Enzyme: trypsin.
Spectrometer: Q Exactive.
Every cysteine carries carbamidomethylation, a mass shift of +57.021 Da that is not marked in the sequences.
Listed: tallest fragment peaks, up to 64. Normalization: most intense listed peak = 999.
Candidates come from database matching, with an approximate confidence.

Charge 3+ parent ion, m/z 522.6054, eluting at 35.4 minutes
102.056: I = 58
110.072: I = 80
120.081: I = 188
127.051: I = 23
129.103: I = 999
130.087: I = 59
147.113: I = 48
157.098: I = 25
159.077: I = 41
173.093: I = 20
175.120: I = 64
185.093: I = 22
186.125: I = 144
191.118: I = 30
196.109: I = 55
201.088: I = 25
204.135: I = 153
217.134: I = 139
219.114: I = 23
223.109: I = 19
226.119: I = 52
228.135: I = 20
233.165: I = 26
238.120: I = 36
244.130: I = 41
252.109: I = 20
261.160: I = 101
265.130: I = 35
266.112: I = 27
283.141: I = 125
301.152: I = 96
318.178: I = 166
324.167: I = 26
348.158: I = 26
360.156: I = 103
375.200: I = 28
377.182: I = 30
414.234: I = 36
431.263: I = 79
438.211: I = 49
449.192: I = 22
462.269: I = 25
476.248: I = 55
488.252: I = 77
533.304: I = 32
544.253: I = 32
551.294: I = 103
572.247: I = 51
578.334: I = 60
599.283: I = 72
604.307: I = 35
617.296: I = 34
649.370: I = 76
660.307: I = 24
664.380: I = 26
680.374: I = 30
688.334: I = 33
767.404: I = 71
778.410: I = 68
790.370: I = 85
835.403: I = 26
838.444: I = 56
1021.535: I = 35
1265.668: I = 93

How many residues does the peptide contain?
Its length is 14 residues.

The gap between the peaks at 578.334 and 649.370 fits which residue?
The two peaks differ by 71.036; this matches alanine (A), residue mass 71.037.

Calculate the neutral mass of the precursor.
Using (m/z − 1.00728) × 3, the mass is 1564.794 Da.

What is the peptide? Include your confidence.
DGKPFDKEAFINGK
Estimated probability: 0.98
Runners-up: none

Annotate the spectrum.
129.10 [y1-H2O+], 120.08 [Imm-F], 318.18 [y3+], 204.14 [y2+], 186.13 [y2-H2O+], 283.14 [b3-H2O+], 360.16 [PFD internal], 301.15 [b3+], 1265.67 [y11+], 431.26 [y4+], 488.25 [KPFD internal], 649.37 [y6+], 778.41 [y7+], 578.33 [y5+], 130.09 [y1-NH3+], 102.06 [Imm-E], 147.11 [y1+], 414.23 [y4-NH3+], 1021.54 [y9+], 617.30 [PFDKE internal], 688.33 [PFDKEA internal], 348.16 [EAF internal], 660.31 [b6+]
Another precursor seems to contribute: SVHNLIIGEQTAER, charge 3, m/z 522.95; its peaks: 175.12 [y1+], 324.17 [b3+], 375.20 [y3+], 438.21 [b4+], 476.25 [y4+], 551.29 [b5+], 604.31 [y5+], 664.38 [b6+], 790.37 [y7+]